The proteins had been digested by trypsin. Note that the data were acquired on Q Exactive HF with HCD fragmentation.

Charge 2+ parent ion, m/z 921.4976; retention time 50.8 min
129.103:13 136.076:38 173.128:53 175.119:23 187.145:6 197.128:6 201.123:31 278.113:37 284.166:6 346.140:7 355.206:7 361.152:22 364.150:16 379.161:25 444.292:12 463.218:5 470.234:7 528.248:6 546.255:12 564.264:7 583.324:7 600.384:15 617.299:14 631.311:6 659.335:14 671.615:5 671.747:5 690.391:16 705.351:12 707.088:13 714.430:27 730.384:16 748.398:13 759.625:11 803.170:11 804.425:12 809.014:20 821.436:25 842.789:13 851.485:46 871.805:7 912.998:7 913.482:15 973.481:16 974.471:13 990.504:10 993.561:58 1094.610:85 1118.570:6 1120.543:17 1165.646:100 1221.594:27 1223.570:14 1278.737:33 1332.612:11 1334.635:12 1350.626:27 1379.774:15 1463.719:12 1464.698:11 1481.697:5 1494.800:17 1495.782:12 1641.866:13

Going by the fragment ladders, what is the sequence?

The precursor's neutral mass is 1840.981 Da, given m/z 921.4976 and charge 2+.

y series from the C-terminal end, starting value H2O + H+ (19.018):
y1 175.119: +156.101 = R
y 444.292: +269.173 = maybe L/I + R; order not shown
y 600.384: +156.092 = maybe R, or G + V; order not shown
y 714.430: +114.046 = N
y 851.485: +137.055 = H
y 993.561: +142.076 = a mass that would fit A + A
y 1094.610: +101.049 = T
y 1165.646: +71.036 = A
y 1278.737: +113.091 = L/I
y 1379.774: +101.037 = T
y 1494.800: +115.026 = D
y 1641.866: +147.066 = F
Delta mass, final y ion to intact peptide (MH+): 200.12 = maybe L/I + S, or T + V; order not shown

b ladder as read from the N-terminus, with a proton (1.007) as the base:
b2 201.123: +200.116 = maybe L/I + S, or T + V; order not shown
b4 463.218: +262.095 = maybe D + F, or M + M; order not shown
b5 564.264: +101.046 = T
b7 748.398: +184.134 = maybe A + L/I; order not shown

These singly charged ions give only part of the sequence: {200.116}FDTLAT{142.076}HN{156.092}{269.173}R. I and L are not distinguished.

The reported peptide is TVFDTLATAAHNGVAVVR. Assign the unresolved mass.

200.116 = TV (calculated 200.116)
142.076 = AA (calculated 142.074)
156.092 = GV (calculated 156.090)
269.173 = AVV (calculated 269.174)
Calculated mass 1840.980 Da; observed 1840.981 Da.

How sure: 0.99
Interpreted peaks: 173.13: a2+; 175.12: y1+; 201.12: b2+; 346.14: int FDT-H2O; 364.15: int FDT; 444.29: y4+; 463.22: b4+; 546.26: b5-H2O+; 564.26: b5+; 583.32: y12++; 600.38: y6+; 659.34: b6-H2O+; 690.39: y14++; 714.43: y7+; 730.38: b7-H2O+; 748.40: b7+; 821.44: y16++; 851.49: y8+; 993.56: y10+; 1094.61: y11+; 1165.65: y12+; 1278.74: y13+; 1379.77: y14+; 1494.80: y15+; 1641.87: y16+